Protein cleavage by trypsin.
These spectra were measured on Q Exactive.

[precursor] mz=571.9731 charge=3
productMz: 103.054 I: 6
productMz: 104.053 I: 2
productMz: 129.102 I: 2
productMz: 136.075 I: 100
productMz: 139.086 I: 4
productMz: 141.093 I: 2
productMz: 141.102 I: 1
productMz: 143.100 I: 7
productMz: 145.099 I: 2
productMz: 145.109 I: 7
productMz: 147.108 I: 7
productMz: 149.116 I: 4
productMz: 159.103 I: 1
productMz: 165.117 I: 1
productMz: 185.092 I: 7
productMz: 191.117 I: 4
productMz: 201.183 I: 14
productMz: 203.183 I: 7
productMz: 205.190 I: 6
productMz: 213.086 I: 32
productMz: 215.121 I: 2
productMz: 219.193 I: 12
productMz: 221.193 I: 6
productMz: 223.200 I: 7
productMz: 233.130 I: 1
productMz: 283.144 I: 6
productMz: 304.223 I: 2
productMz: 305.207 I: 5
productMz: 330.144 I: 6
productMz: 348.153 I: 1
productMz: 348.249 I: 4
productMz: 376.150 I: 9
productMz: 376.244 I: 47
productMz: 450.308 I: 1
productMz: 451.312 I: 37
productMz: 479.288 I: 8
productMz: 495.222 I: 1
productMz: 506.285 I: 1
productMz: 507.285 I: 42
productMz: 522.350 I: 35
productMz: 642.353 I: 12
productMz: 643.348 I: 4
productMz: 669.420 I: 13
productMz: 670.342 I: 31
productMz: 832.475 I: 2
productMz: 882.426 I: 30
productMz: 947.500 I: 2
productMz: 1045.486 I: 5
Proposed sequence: [iTRAQ8plex]-AMYPDYFAK[iTRAQ8plex]
Posterior probability: 0.99
Also possible: none
Modified residues: an iTRAQ 8-plex tag on the N-terminus and an iTRAQ 8-plex tag on K9
Formula: C67[13C]14H120N16[15N]2O20S
Precursor error: -4.8 ppm
Matched intensity: 74%
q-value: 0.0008
Neutral mass: 1712.897 Da
Order taken from the database: none
Identified fragments: 451.312 (y1), 522.350 (y2), 669.420 (y3), 832.475 (y4), 947.500 (y5), 376.244 (b1), 507.285 (b2), 670.342 (b3), 882.426 (b5), 1045.486 (b6), 348.249 (a1), 479.288 (a2), 642.353 (a3), 213.086 (int(PD)), 104.053 (Imm-M), 136.075 (Imm-Y), 305.207 (intact tag)